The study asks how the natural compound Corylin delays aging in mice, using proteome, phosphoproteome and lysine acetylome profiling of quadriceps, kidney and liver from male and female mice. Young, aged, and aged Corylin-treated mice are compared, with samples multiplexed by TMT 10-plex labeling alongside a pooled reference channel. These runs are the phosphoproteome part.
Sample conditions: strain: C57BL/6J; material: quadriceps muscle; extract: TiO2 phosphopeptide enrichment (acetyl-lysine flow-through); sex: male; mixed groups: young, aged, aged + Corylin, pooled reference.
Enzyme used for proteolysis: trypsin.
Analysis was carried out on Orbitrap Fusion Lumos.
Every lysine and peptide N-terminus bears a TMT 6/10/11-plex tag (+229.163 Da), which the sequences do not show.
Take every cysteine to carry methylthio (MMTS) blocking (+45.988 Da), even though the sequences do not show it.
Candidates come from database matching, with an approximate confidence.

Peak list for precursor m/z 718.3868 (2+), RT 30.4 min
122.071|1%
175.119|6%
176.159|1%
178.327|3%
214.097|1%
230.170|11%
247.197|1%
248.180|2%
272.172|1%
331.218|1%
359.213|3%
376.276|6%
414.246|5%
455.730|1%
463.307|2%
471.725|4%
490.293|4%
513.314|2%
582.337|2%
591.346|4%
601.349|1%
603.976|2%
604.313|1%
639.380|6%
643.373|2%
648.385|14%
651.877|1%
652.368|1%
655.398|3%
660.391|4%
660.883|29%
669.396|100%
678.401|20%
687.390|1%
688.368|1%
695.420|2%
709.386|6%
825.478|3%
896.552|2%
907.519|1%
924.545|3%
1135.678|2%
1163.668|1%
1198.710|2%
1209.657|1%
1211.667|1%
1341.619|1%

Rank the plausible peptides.
EQRIS[+79.9663]VPAAR, secure

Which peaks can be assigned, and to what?
y1	175.12
y4	414.25
y5	513.31
b1	359.21
b3	643.37
y6-H3PO4	582.34
y7-H3PO4	695.42
y9-H3PO4++	490.29
b5-H3PO4	825.48
b6-H3PO4	924.55
b9-H3PO4	1163.67
a1	331.22
p-H3PO4++	669.40
p-H2O++	709.39
cleaved tag	230.17

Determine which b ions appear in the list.
b1 and b3.